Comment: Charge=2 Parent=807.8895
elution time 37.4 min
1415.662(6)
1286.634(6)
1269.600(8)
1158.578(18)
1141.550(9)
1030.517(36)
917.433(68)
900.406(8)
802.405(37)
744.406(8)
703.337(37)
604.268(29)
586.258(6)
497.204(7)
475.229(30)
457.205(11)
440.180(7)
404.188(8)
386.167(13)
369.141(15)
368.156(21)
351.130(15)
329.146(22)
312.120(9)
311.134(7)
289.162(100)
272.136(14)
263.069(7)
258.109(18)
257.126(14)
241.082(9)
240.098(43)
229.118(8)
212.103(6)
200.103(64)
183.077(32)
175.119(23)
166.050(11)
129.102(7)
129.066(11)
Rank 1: AQEQQIDVVEADNR
Confidence: confident, 99%
Modifications: none
Molecular formula: C65H107N21O27
Calculated monoisotopic mass: 1613.7645 Da
Precursor mass error: -0.0 ppm
Backbone bonds with an ion: 12 of 13
Taxon: Proteus mirabilis
Measured neutral mass: 1613.764 Da
Residues whose order the peaks leave open: A1-Q2
Peak assignments: 175.119 is y1 | 289.162 is y2 | 404.188 is y3 | 475.229 is y4 | 604.268 is y5 | 703.337 is y6 | 802.405 is y7 | 917.433 is y8 | 1030.517 is y9 | 1158.578 is y10 | 1286.634 is y11 | 200.103 is b2 | 329.146 is b3 | 457.205 is b4 | 272.136 is y2-NH3 | 586.258 is y5-H2O | 900.406 is y8-NH3 | 1141.550 is y10-NH3 | 1269.600 is y11-NH3 | 183.077 is b2-NH3 | 311.134 is b3-H2O | 312.120 is b3-NH3 | 440.180 is b4-NH3 | 229.118 is internal ID | 240.098 is internal QE-H2O | 257.126 is internal QQ | 258.109 is internal QE | 368.156 is internal QEQ-H2O | 386.167 is internal QEQ

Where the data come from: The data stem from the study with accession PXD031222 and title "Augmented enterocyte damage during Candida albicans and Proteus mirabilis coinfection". Species listed for the study: Candida albicans and Proteus mirabilis HI4320. Experimental condition: strain: HI4320; medium: KBM cell culture medium; treatment: none (unconditioned medium); time: 5 h. The protease here was trypsin. MS/MS acquired on Q Exactive HF.